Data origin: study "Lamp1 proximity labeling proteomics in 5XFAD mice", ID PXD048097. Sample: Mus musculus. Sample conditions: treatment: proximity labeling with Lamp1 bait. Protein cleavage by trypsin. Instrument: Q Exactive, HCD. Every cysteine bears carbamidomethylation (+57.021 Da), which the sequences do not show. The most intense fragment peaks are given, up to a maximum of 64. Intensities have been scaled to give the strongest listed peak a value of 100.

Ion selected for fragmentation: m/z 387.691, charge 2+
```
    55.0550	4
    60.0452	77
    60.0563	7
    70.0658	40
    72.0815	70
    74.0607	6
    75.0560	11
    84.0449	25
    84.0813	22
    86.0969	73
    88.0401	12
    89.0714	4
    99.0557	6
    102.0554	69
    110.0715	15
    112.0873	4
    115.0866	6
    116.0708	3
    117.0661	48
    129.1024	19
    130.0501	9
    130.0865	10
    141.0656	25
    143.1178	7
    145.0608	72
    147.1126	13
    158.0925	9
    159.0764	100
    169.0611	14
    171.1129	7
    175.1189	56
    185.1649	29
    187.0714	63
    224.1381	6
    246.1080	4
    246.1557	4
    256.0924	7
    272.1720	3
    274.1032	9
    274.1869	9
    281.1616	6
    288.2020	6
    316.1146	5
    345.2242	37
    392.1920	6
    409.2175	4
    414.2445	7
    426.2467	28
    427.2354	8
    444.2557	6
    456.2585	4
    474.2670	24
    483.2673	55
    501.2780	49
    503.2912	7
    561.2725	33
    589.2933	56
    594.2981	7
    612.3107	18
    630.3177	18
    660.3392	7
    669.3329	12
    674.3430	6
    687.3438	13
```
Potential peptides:
  SGSSPSPR (prob. 95%)
Mods: none | Elemental formula: C30H51N11O13 | Monoisotopic mass: 773.3668 Da | Backbone bonds with an ion: 5 of 7 | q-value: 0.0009 | Source protein: Anion exchange protein 3 (Slc4a3, P16283) | Residues: 202-209 | Organism: Mus musculus
Fragment ions: {"60.0452": "a1", "145.0608": "b2", "175.1189": "y1", "117.0661": "a2", "70.0658": "P immonium", "630.3177": "y6", "612.3107": "y6-H2O", "687.3438": "y7", "669.3329": "y7-H2O", "158.0925": "y1-NH3", "112.0873": "R-NH3 immonium", "456.2585": "y4", "272.1720": "y2"}